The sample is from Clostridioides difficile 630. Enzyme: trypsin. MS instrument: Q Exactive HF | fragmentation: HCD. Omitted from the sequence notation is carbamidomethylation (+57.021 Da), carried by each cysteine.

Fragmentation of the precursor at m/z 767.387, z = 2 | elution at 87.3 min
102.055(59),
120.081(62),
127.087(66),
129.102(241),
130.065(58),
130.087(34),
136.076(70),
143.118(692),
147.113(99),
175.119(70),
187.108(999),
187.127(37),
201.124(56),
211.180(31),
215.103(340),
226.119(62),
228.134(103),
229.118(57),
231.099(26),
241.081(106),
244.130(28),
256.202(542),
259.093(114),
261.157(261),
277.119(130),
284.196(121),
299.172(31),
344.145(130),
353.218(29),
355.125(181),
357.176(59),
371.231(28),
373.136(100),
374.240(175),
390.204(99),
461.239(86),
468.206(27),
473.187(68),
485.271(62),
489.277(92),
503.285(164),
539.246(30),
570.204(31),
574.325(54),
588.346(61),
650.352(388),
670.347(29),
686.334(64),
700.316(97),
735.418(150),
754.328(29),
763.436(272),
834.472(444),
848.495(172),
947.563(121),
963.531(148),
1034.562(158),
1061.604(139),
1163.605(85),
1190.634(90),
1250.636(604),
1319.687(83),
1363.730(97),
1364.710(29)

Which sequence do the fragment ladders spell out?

The precursor ion (m/z 767.387, charge 2+) has a neutral mass of 1532.759 Da.

y ladder (C-terminus first), start = water + proton (19.018):
y1 147.113: +128.095 = K
y2 261.157: +114.044 = N
y3 374.240: +113.083 = L/I
y4 503.285: +129.045 = E
y5 650.352: +147.067 = F
y6 763.436: +113.084 = L/I
y7 834.472: +71.036 = A
y8 947.563: +113.091 = L/I
y9 1061.604: +114.041 = N
y10 1190.634: +129.030 = E
y11 1319.687: +129.053 = E
Mass difference, last y ion to MH+: 214.08 = a gap that fits D + V (order open)

Take a proton (1.007) as the start and read the b series from the N-terminus:
b2 215.103: +214.096 = a gap that fits D + V (order open)
b3 344.145: +129.042 = E
b4 473.187: +129.042 = E
b6 700.316: +227.129 = a gap that fits A + R, or L/I + N, or Q + V (order open)

What the steps support is <214.096>EENLALFELNK; they leave the rest open. L stands for leucine or isoleucine, which have the same mass.

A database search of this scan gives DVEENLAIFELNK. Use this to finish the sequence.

Gap 214.096 -> DV (214.095)
Total: 1532.772 Da calculated, 1532.759 Da from the precursor.

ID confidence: 90%
What each peak is: 147.113 y1+, 261.157 y2+, 374.240 y3+, 503.285 y4+, 650.352 y5+, 763.436 y6+, 834.472 y7+, 947.563 y8+, 1061.604 y9+, 1190.634 y10+, 1319.687 y11+, 215.103 b2+, 344.145 b3+, 473.187 b4+, 700.316 b6+, 129.102 y1-H2O+, 130.087 y1-NH3+, 244.130 y2-NH3+, 485.271 y4-H2O+, 570.204 b5-NH3+, 754.328 b7-NH3+, 187.108 a2+, 201.124 int VE-CO, 228.134 int NL, 229.118 int VE, 231.099 int EE-CO, 241.081 int EE-H2O, 259.093 int EE, 277.119 int FE, 299.172 int NLA, 355.125 int EEN-H2O, 357.176 int ENL, 373.136 int EEN, 390.204 int IFE, 461.239 int AIFE, 102.055 imm. E, 120.081 imm. F